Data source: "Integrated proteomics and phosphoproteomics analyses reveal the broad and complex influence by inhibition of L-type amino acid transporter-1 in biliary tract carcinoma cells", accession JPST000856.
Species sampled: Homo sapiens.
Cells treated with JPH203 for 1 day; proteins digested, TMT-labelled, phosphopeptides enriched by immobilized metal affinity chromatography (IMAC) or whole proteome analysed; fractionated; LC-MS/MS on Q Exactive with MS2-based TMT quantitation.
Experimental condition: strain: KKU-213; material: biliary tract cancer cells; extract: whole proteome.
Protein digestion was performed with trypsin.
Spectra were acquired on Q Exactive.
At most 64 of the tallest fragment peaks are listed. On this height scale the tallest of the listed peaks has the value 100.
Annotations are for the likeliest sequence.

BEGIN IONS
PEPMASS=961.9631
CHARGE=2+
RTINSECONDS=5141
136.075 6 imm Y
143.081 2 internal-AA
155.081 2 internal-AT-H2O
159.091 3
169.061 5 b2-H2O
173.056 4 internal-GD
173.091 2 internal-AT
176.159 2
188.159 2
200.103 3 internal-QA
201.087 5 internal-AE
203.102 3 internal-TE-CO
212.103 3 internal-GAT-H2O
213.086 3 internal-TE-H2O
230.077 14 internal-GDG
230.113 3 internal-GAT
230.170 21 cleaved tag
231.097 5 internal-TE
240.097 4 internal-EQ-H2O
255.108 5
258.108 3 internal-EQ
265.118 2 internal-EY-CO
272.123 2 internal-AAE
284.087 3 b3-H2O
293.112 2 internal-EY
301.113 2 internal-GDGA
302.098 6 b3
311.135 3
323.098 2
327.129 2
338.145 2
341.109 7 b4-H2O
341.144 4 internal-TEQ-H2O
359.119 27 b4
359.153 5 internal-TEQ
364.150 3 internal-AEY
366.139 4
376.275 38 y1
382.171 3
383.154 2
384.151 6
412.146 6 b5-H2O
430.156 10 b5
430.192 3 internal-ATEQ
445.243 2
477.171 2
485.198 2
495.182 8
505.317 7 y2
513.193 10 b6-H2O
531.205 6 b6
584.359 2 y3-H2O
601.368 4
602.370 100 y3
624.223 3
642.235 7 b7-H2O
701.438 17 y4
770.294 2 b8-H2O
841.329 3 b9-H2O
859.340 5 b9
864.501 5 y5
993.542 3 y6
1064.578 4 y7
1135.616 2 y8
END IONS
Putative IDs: {"(ac)-SGDGATEQAAEYVPEK(tmt)": "99%"}
Monoisotopic mass: 1921.9108 Da | Precursor mass error: +0.4 ppm | Share of listed intensity explained: 87% | Backbone bonds with an ion: 12 of 15 | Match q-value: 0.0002 | Species: Homo sapiens